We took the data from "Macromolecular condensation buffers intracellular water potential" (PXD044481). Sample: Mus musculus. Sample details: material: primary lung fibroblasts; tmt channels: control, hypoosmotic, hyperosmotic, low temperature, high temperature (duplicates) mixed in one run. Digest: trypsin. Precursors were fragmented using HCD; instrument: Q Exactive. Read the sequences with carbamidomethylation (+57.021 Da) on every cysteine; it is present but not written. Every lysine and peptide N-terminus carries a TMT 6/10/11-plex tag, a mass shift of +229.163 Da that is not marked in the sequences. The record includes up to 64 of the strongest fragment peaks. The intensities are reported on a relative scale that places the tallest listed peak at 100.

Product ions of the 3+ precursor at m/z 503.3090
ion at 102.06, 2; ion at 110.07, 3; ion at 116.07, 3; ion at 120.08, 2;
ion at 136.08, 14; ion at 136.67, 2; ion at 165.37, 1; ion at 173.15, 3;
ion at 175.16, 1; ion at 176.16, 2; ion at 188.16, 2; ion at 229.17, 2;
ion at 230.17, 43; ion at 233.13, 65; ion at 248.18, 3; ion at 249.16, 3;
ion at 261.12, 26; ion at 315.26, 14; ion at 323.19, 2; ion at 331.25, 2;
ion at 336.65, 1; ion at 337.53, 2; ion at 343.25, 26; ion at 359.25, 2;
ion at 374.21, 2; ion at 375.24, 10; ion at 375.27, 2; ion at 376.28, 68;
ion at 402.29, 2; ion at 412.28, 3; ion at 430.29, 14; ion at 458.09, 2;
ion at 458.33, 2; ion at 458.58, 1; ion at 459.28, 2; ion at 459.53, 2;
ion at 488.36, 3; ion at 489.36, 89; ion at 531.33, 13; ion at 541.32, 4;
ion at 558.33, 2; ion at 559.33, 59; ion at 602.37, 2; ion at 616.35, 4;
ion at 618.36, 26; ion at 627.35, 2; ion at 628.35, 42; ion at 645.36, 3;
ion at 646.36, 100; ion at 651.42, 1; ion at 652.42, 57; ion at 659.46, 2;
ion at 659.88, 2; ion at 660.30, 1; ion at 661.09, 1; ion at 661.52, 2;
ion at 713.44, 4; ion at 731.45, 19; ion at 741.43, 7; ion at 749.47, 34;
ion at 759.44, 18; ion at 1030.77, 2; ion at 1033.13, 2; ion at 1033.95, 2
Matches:
1) ISESIPYLK (0.99)
Monoisotopic mass: 1506.9063 Da | Precursor error: -0.8 ppm | Explained intensity: 91% | Backbone bonds with an ion: 8 of 8 | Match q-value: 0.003 | Organism: Mus musculus | Observed mass: 1506.905 Da | Order not fixed by the main ion series: none
Fragment matches: imm(E) = 102.06; imm(Y) = 136.08; cleaved tag = 230.17; int. PY-28 = 233.13; int. PY = 261.12; a1 = 315.26; b1 = 343.25; y1-17 = 359.25; int. IPY = 374.21; y4^2 = 375.24; y1 = 376.28; a2 = 402.29; b2-18 = 412.28; b2 = 430.29; y2 = 489.36; a3 = 531.33; b3-18 = 541.32; b3 = 559.33; a4 = 618.36; b4-18 = 628.35; b4 = 646.36; y3 = 652.42; a5 = 731.45; b5-18 = 741.43; y4 = 749.47; b5 = 759.44